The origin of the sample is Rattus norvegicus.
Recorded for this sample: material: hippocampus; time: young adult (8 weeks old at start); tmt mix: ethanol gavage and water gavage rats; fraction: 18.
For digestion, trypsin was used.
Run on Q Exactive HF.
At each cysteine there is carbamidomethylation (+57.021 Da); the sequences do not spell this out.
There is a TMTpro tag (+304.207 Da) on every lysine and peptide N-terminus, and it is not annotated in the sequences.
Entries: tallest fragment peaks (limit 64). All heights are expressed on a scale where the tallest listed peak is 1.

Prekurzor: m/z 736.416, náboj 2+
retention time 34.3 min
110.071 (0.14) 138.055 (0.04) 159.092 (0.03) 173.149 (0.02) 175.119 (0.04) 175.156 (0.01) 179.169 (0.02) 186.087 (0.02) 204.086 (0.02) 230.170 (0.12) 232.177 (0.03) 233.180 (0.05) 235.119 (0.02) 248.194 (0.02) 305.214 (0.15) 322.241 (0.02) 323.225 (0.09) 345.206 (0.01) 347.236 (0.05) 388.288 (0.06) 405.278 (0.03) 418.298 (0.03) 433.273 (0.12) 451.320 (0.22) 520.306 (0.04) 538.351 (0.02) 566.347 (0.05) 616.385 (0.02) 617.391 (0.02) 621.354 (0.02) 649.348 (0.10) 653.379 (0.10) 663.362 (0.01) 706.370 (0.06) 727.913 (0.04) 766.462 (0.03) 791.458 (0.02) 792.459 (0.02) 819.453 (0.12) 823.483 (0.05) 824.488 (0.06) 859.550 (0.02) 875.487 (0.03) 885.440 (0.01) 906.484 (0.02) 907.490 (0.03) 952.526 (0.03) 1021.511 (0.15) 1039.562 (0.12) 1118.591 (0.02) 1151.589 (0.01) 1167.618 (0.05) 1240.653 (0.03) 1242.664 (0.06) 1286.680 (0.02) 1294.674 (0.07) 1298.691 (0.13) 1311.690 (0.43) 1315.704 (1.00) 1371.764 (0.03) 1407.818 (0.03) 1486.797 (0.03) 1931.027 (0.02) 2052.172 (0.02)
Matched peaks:
305.21,tag ion
405.28,a1
433.27,b1
451.32,y1
520.31,b2
566.35,y2
621.35,a3
649.35,b3
653.38,y3
706.37,b4
766.46,y4
791.46,a5
819.45,b5
823.48,y5
906.48,b6
952.53,y6
1021.51,b7
1039.56,y7
Likeliest peptide: QSEGLSDK - 99%
Modifications: only the fixed ones | Share of listed intensity explained: 32% | Backbone bonds with an ion: 7 of 7 | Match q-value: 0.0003 | Species: Rattus norvegicus | Precursor neutral mass: 1470.817 Da | Order not fixed by the main ion series: none